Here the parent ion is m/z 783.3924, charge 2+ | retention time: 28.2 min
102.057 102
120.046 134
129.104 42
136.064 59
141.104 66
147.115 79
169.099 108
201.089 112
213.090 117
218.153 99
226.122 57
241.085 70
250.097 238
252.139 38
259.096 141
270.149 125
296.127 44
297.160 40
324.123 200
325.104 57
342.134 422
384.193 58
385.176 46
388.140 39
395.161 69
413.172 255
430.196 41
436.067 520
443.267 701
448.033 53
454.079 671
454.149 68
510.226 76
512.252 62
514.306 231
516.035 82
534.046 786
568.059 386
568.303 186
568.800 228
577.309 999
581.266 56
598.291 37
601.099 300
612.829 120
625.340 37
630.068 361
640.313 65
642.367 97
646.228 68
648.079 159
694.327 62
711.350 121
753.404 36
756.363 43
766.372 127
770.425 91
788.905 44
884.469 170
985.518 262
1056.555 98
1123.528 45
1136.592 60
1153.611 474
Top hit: (pyro)-QTEAPATNQQAPQAK [confident]
Chemical formula: C65H104N20O25 | Calculated mass: 1564.7481 Da | Mass error: +14.1 ppm | Share of listed intensity explained: 57% | Bond coverage: 12 of 14 | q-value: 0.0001 | From protein: Cell division protein FtsZ (ftsZ, A0AAW9K2R4) | Position in protein: 344-358 | Order taken from the database: Q1-T2, P12-Q13
Peak assignments: 102.057 (Imm-E), 129.104 (y1-H2O), 141.104 (int. AP-CO), 147.115 (y1), 169.099 (int. AP), 201.089 (int. EA), 213.090 (b2), 218.153 (y2), 226.122 (int. PQ), 252.139 (int. PAT-H2O), 270.149 (int. PAT), 297.160 (int. QAP), 324.123 (b3-H2O), 325.104 (b3-NH3), 342.134 (b3), 384.193 (int. PATN), 385.176 (a4), 395.161 (b4-H2O), 413.172 (b4), 443.267 (y4), 510.226 (b5), 512.252 (int. PATNQ), 514.306 (y5), 568.303 (y11-H2O²⁺), 568.800 (y11-NH3²⁺), 577.309 (y11²⁺), 581.266 (b6), 612.829 (y12²⁺), 625.340 (y6-NH3), 640.313 (int. PATNQQ), 642.367 (y6), 753.404 (y7-NH3), 770.425 (y7), 884.469 (y8), 985.518 (y9), 1056.555 (y10), 1136.592 (y11-NH3), 1153.611 (y11)

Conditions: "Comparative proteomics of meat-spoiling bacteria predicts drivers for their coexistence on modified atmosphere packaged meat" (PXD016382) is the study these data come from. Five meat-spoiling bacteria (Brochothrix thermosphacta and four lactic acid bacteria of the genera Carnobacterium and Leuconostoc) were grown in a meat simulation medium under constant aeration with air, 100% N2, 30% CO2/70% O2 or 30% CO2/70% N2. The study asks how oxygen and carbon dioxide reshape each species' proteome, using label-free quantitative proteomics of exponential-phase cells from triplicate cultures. Experimental condition: material: bacterial cells; medium: meat simulation medium; time: exponential growth phase. Protein cleavage by trypsin. How were the spectra acquired? On Q Exactive HF-X, using HCD.